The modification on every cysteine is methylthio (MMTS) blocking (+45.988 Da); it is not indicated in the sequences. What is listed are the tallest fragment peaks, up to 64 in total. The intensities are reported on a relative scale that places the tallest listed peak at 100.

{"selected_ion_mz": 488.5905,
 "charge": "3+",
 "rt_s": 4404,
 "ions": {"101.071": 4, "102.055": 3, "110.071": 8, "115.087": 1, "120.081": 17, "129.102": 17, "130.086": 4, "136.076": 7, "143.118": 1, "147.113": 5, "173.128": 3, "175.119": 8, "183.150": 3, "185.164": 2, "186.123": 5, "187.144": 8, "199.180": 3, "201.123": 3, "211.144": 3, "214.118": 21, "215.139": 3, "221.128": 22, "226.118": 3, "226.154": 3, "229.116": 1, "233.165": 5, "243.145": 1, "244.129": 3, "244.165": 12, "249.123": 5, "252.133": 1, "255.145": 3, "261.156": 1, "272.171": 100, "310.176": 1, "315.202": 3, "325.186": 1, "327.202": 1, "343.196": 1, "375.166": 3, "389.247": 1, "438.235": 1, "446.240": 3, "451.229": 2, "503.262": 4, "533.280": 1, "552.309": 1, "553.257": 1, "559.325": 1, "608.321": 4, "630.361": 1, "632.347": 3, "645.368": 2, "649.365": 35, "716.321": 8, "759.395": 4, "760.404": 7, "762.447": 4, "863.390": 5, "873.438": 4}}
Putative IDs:
* TFVDKNEAIMAPK	almost certain, 99%
Mods: none | Precursor error: +0.5 ppm | Matched intensity: 28% | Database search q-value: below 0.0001 | Species: Saccharomyces cerevisiae | Measured neutral mass: 1462.750 Da
Peaks accounted for: y1 147.113 | y2 244.165 | y3 315.202 | y4 446.240 | y5 559.325 | y6 630.361 | y7 759.395 | y8 873.438 | y11²⁺ 608.321 | b2 249.123 | y1-H2O 129.102 | y1-NH3 130.086 | y2-H2O 226.154 | a2 221.128 | internal VDK 343.196 | Imm-E 102.055 | Imm-F 120.081

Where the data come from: The sample originates from Saccharomyces cerevisiae. Sample details: material: whole cell lysate, affinity pulldown eluate; medium: YPD; time: mid-exponential phase. Protease for the digest: trypsin. Spectra from Q Exactive.